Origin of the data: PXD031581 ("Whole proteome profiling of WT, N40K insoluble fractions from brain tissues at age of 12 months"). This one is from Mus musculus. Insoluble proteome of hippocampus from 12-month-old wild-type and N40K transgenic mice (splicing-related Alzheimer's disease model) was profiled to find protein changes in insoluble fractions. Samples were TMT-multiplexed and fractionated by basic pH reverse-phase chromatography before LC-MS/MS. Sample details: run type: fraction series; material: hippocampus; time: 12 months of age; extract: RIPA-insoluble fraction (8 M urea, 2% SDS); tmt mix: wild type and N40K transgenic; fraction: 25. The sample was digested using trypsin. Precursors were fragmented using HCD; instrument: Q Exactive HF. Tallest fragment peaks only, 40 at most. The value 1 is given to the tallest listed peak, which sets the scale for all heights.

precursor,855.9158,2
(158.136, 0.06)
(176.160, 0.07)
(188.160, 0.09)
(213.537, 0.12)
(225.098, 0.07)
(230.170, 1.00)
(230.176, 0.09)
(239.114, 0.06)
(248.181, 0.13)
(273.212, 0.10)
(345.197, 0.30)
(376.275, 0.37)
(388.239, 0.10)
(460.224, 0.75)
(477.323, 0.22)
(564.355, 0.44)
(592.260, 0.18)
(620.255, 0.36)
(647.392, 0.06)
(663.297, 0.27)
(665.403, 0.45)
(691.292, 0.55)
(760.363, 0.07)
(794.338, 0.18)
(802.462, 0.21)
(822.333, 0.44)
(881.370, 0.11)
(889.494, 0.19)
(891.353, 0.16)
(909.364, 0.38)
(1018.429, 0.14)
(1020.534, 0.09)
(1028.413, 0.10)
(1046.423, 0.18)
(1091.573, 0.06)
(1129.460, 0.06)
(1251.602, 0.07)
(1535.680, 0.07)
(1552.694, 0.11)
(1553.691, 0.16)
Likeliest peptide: [TMT6plex]-DDC[Carbamidomethyl]AMSHTSTK[TMT6plex]
How sure: 99%
Modifications: a TMT 6/10/11-plex tag on the N-terminus, carbamidomethylation on C3 and a TMT 6/10/11-plex tag on K11; Molecular formula: C63[13C]8H117N17[15N]2O25S2; Bonds covered: 10 of 10; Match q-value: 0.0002; Protein: Disks large-associated protein 2 (Dlgap2, Q8BJ42); Protein positions: 177-187; Measured neutral mass: 1709.817 Da
Peak assignments:
m/z 230.170: cleaved tag
m/z 460.224: b2
m/z 691.292: b4
m/z 665.403: y4
m/z 564.355: y3
m/z 822.333: b5
m/z 909.364: b6
m/z 376.275: y1
m/z 620.255: b3
m/z 345.197: b1
m/z 663.297: a4
m/z 477.323: y2
m/z 802.462: y5
m/z 889.494: y6
m/z 592.260: a3
m/z 1046.423: b7
m/z 794.338: a5
m/z 891.353: b6-18
m/z 1018.429: a7
m/z 881.370: a6
m/z 1028.413: b7-18
m/z 1020.534: y7
m/z 1251.602: y9
m/z 225.098: internal SH
m/z 1129.460: b8-18
m/z 1091.573: y8
m/z 239.114: internal HT
m/z 647.392: y4-18